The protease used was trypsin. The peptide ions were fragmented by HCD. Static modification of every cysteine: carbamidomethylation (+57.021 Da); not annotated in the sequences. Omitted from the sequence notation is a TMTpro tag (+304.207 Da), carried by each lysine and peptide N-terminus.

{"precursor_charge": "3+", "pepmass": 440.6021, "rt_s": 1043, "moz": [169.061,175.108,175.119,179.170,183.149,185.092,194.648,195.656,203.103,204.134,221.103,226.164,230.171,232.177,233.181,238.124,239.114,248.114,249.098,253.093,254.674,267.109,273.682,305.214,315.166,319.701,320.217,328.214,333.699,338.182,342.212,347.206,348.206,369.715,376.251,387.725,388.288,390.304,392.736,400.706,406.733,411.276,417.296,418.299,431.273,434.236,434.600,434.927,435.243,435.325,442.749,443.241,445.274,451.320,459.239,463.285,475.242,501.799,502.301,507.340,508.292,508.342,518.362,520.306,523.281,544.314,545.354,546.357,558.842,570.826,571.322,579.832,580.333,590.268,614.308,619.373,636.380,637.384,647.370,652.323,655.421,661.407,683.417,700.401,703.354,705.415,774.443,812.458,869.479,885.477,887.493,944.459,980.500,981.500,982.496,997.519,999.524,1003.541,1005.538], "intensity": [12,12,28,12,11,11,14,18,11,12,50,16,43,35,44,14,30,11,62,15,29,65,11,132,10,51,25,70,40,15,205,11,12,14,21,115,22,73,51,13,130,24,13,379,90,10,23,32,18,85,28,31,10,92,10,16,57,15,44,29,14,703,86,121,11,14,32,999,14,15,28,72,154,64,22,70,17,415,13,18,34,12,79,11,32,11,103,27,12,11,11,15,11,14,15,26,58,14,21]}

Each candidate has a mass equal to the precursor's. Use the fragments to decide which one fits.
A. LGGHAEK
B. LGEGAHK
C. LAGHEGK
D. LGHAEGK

Candidate C.

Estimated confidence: fairly high, 95%
Ions assigned:
m/z 451.320: y1
m/z 226.164: y1++
m/z 508.342: y2
m/z 254.674: y2++
m/z 637.384: y3
m/z 774.443: y4
m/z 387.725: y4++
m/z 418.299: b1
m/z 546.357: b3
m/z 683.417: b4
m/z 342.212: b4++
m/z 812.458: b5
m/z 406.733: b5++
m/z 869.479: b6
m/z 435.243: b6++
m/z 619.373: y3-H2O
m/z 885.477: y6-NH3
m/z 442.749: y6-H2O++
m/z 443.241: y6-NH3++
m/z 390.304: a1
m/z 518.362: a3
m/z 655.421: a4
m/z 434.600: p-H2O+++
m/z 434.927: p-NH3+++
m/z 239.114: HE-CO internal
m/z 249.098: HE-H2O internal
m/z 267.109: HE internal
m/z 305.214: cleaved tag